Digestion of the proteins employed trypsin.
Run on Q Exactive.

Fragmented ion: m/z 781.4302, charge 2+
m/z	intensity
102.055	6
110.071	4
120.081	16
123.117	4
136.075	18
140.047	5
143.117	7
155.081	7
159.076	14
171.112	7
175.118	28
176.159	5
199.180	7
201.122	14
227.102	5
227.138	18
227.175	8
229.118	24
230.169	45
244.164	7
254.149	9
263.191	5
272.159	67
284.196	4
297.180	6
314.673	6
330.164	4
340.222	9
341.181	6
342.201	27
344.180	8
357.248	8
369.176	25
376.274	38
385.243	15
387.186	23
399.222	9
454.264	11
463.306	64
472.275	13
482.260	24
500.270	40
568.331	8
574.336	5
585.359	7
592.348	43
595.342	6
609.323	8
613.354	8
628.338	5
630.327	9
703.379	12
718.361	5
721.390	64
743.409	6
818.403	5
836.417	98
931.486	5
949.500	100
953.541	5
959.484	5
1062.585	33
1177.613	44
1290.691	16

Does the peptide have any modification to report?
Reportable modification: yes; a TMT 6/10/11-plex tag on K12.

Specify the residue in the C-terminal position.
Lysine (K)

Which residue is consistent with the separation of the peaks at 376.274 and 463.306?
The gap amounts to 87.032; the matching residue is serine (S) at residue mass 87.032.

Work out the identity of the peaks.
y(1)+ +K[+229.1629] = 376.274; y(2)+ +S = 463.306; y(3)+ +E = 592.348; y(4)+ +E = 721.390; y(5)+ +D = 836.417; y(6)+ +L = 949.500; y(7)+ +I = 1062.585; y(8)+ +D = 1177.613; y(9)+ +L = 1290.691; b(2)+ +TG = 159.076; b(3)+ +I = 272.159; b(4)+ +L = 385.243; b(5)+ +D = 500.270; b(6)+ +I = 613.354; y(3)-H2O+ = 574.336; y(4)-H2O+ = 703.379; y(5)-H2O+ = 818.403; y(6)-H2O+ = 931.486; b(3)-H2O+ = 254.149; b(5)-H2O+ = 482.260; b(6)-H2O+ = 595.342; a(3)+ = 244.164; a(4)+ = 357.248; a(5)+ = 472.275; a(6)+ = 585.359; GI-CO internal = 143.117; GI internal = 171.112; IL-CO internal = 199.180; LD-CO internal = 201.122; IL internal = 227.175; LD internal = 229.118; GIL internal = 284.196; ILD internal = 342.201; GILD internal = 399.222; immonium E = 102.055; cleaved tag = 230.169

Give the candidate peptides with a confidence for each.
1. TGILDILDEESK[+229.1629] (very high)

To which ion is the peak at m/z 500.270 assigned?
The ion observed at m/z 500.270 is b(5)+. It represents the first 5 residues (TGILD), charge 1+.

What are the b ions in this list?
b2, b3, b4, b5 and b6.

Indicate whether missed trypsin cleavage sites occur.
Missed sites: 0.